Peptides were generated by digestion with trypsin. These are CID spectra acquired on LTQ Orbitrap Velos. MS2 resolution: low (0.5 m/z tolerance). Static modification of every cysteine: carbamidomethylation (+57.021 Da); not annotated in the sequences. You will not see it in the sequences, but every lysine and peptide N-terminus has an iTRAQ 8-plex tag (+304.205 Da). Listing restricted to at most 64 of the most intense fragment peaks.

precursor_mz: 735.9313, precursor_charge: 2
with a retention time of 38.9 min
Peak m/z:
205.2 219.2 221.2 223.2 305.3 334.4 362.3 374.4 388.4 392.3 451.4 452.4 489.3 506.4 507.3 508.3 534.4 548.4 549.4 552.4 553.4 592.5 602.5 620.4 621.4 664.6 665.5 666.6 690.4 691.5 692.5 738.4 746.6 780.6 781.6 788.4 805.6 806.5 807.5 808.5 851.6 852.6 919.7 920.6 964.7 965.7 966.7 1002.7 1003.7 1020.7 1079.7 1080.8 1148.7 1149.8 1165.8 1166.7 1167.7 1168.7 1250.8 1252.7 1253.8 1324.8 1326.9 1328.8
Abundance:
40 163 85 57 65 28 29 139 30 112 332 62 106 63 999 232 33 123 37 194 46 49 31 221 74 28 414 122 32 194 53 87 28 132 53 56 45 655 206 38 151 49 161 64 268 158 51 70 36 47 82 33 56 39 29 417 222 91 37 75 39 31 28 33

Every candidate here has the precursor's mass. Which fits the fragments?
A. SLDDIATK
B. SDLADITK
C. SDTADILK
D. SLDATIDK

Which one? B, SDLADITK. Counting the matched b and y ions gives 9 for A, 14 for B, 6 for C and 9 for D.

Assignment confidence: very strong
What each peak is:
ion	m/z
b1	392.3
y1	451.4
y1 iso1	452.4
b2-H2O	489.3
b2	507.3
b2 iso1	508.3
y2-H2O	534.4
y2	552.4
y2 iso1	553.4
a3	592.5
b3-H2O	602.5
b3	620.4
b3 iso1	621.4
y3	665.5
y3 iso1	666.6
b4	691.5
b4 iso1	692.5
y4	780.6
y4 iso1	781.6
b5-H2O	788.4
b5	806.5
b5 iso1	807.5
y5	851.6
y5 iso1	852.6
b6	919.7
b6 iso1	920.6
y6	964.7
y6 iso1	965.7
b7-H2O	1002.7
b7-H2O iso1	1003.7
b7	1020.7
y7	1079.7
y7 iso1	1080.8